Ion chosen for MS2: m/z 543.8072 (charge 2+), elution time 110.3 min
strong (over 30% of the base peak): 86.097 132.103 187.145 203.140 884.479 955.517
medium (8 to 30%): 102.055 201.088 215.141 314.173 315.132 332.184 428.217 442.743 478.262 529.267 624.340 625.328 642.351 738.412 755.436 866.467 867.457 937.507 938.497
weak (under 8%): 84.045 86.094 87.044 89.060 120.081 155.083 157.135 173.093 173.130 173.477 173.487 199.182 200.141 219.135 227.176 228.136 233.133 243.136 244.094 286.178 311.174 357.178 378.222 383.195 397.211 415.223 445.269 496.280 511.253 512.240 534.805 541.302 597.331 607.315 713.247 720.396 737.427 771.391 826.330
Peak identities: y1 +L at 132.103, y2 +A at 203.140, y3 +E at 332.184, y4 +L at 445.269, b2 +TL at 215.141, b3 +A at 286.178, b4 +E at 415.223, b5 +N at 529.267, b6 +L at 642.351, b7 +L at 755.436, b8 +E at 884.479, b9 +A at 955.517, y3-18 at 314.173, b4-18 at 397.211, b5-18 at 511.253, b5-17 at 512.240, b6-18 at 624.340, b6-17 at 625.328, b7-18 at 737.427, b7-17 at 738.412, b8-18 at 866.467, b8-17 at 867.457, b9-18 at 937.507, b9-17 at 938.497, a2 at 187.145, p-18^2 at 534.805, int AE-28 at 173.093, int LL-28 at 199.182, int NL-28 at 200.141, int AE at 201.088, int LL at 227.176, int NL at 228.136, int LE at 243.136, int EN at 244.094, int AEN at 315.132, int ENL at 357.178, int LAEN at 428.217, E-18 immonium at 84.045, L/I immonium at 86.097, E immonium at 102.055
Top candidate: TLAENLLEAL, 99%
Modifications: none | Theoretical neutral mass: 1085.5968 Da | Intensity explained: 82% | Bonds covered: 8 of 9 | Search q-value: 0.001 | Source protein: E3 ubiquitin-protein ligase UBR4 (UBR4, Q5T4S7) | Species: Homo sapiens

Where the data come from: Biological source: Homo sapiens. Sample details: run type: fraction series; strain: SK-N-MC expressing HLA-A*02:01; material: cells; health: Ewing sarcoma; treatment: interferon gamma; dose: 100 IU/mL; time: 24 h; extract: HLA class I peptides (bb7.2 immunoprecipitation); fraction: 6. No protease step here; the peptides were measured undigested. The instrument in this experiment was Orbitrap Fusion; ions were fragmented by HCD.